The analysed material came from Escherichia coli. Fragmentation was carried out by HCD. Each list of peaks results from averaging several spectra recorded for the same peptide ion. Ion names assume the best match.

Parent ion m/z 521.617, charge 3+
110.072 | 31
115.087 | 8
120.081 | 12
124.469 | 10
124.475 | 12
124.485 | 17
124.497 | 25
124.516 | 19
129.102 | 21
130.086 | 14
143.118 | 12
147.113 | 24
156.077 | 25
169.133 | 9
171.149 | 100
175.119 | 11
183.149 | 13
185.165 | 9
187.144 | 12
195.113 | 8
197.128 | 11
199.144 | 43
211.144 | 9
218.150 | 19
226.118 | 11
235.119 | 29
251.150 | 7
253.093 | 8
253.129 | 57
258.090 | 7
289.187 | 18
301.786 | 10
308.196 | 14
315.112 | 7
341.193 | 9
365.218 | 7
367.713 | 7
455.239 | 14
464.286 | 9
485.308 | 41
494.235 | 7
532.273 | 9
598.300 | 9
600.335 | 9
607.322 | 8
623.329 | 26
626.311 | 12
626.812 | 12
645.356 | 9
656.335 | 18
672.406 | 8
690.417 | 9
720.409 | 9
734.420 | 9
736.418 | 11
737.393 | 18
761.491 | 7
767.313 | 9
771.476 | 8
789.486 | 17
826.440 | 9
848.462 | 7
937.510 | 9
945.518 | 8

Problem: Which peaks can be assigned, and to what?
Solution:
  147.113 y1
  218.150 y2
  289.187 y3
  485.308 y5
  600.335 y6
  737.393 y7
  937.510 y9
  199.144 b2
  826.440 b8
  129.102 y1-H2O
  130.086 y1-NH3
  171.149 a2
  315.112 int GPC[Carbamidomethyl]
  110.072 imm. H

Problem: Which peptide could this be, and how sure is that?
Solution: VVIGPC[Carbamidomethyl]SIHDPVAAK
Estimated probability: 99%
Alternatives: nothing close

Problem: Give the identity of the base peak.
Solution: The ion a2 accounts for m/z 171.149: the first 2 residues (VV), charge 1+, minus CO.

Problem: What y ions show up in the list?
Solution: y1, y2, y3, y5, y6, y7 and y9.

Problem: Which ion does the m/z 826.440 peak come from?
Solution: It is b8 at m/z 826.440: the first 8 residues (VVIGPCSI), charge 1+.

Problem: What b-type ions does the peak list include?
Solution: b2 and b8.